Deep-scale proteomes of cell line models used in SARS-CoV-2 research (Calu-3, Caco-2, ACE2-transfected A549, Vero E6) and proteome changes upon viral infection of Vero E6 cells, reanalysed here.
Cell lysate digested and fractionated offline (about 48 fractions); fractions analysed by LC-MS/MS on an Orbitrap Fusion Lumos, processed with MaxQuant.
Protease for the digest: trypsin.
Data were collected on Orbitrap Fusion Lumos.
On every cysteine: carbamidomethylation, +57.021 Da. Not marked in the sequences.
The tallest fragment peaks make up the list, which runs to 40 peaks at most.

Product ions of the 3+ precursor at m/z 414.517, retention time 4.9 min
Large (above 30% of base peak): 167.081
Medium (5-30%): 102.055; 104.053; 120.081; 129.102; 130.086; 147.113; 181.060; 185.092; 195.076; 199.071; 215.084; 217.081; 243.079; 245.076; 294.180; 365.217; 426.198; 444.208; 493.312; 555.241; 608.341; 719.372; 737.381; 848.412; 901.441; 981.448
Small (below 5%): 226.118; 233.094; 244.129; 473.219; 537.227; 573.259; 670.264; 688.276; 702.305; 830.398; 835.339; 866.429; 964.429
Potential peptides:
* EMDEEDKAFK - 0.99
Mods: none; Molecular formula: C52H80N12O21S; Calculated mass: 1240.5282 Da; Explained intensity: 61%; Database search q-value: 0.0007; Measured neutral mass: 1240.529 Da
Marked peaks:
y1 +K 147.113
y2 +F 294.180
y3 +A 365.217
y4 +K 493.312
y5 +D 608.341
y6 +E 737.381
y7 +E 866.429
y8 +D 981.448
y1-H2O 129.102
y1-NH3 130.086
y6-H2O 719.372
y7-H2O 848.412
y8-NH3 964.429
b2-H2O 243.079
a1 102.055
a2 233.094
int DE-CO 217.081
int DK 244.129
int DE 245.076
int EDKA 444.208
M immonium 104.053
F immonium 120.081